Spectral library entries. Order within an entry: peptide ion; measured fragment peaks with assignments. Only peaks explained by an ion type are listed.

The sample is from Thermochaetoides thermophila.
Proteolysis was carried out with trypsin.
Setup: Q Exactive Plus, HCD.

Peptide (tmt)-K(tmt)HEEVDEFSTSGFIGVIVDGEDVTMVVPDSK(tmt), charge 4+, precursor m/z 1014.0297
110.071	18	immonium H
120.080	55	immonium F
230.169	93	whole tag
233.094	22	int(TM)
270.180	32	int(IGV)
302.097	45	int(DGE)
332.162	20	int(VTM)
338.196	55	y4++
376.274	70	y1+
417.124	42	int(DGED)
463.306	238	y2+
578.333	48	y3+
598.835	65	b6++
651.330	47	b13+++
663.357	52	b7++
675.385	999	y4+
689.024	40	b14+++
708.031	138	b15+++
736.890	90	b8++
741.054	41	b16+++
771.402	31	b9-H2O++
774.454	347	y5+
780.407	59	b9++
821.923	49	b10-H2O++
830.931	39	b10++
865.441	58	b11-H2O++
873.522	190	y6+
874.442	47	b11++
893.951	128	b12-H2O++
902.957	306	b12++
967.483	33	b13-H2O++
976.491	457	b13++
1004.563	99	y7+
1033.032	261	b14++
1061.543	377	b15++
1105.608	139	y8+
1111.077	352	b16++
1167.619	184	b17++
1196.660	26	b6+
1204.677	48	y9+
1217.156	44	b18++
1274.667	58	b19++
1325.701	19	b7+
1425.216	30	b22++
1516.762	21	b24-NH3++
Conf.: high, 99%

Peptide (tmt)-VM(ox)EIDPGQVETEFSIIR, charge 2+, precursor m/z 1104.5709
120.080	23	immonium F
175.118	131	y1+
230.169	259	whole tag
283.139	28	int(PGQ)
301.242	317	a1+
329.237	179	b1+
412.273	49	b2-CH4SO+
476.271	20	b2+
541.316	119	b3-CH4SO+
605.315	75	b3+
635.384	75	y5+
654.401	51	b4-CH4SO+
718.399	56	b4+
764.428	34	y6+
769.427	647	b5-CH4SO+
805.428	23	a5+
833.426	310	b5+
865.472	84	y7+
923.505	21	b7-CH4SO+
994.515	31	y8+
1051.556	69	b8-CH4SO+
1072.572	999	precursor-CH4SO++
1093.585	42	y9+
1095.564	30	precursor-H2O++
1096.071	65	precursor-H2O++ M+1
1115.557	43	b8+
1150.630	28	b9-CH4SO+
1214.621	37	b9+
1278.666	23	y11+
1279.671	37	b10-CH4SO+
1357.701	32	y12-H2O+
1358.708	33	y12-H2O+ M+1
1375.716	991	y12+
1490.734	61	y13+
1815.903	39	y16-CH4SO+
Conf.: high, 99%

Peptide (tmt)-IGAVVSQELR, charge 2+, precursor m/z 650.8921
158.092	91	y1-NH3+
175.118	472	y1+
230.170	999	whole tag
271.175	113	y2-NH3+
288.202	402	y2+
315.258	265	a1+
343.253	369	b1+
400.274	59	b2+
471.311	127	b3+
570.380	295	b4+
641.891	74	precursor-H2O++
642.391	101	precursor-H2O++ M+1
669.449	250	b5+
731.400	117	y6+
756.484	116	b6+
830.469	113	y7+
884.539	81	b7+
958.531	639	y9+
985.587	56	a8+
1013.588	327	b8+
Conf.: high, 99%

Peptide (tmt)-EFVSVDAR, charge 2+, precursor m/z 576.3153
112.087	16	immonium R-NH3
120.081	18	immonium F
158.092	44	y1-NH3+
175.118	143	y1+
187.107	16	int(VS)
229.129	59	y2-NH3+
230.170	130	whole tag
246.155	999	y2+
302.133	12	int(SVD)
331.217	37	a1+
344.156	21	y3-NH3+
359.212	118	b1+
478.285	21	a2+
506.280	112	b2+
547.281	25	y5+
567.309	25	precursor-H2O++
605.349	141	b3+
646.350	23	y6+
674.369	36	b4-H2O+
692.381	140	b4+
763.458	16	a5+
773.439	21	b5-H2O+
791.449	48	b5+
793.419	83	y7+
888.465	11	b6-H2O+
906.475	711	b6+
977.511	32	b7+
Conf.: high, 99%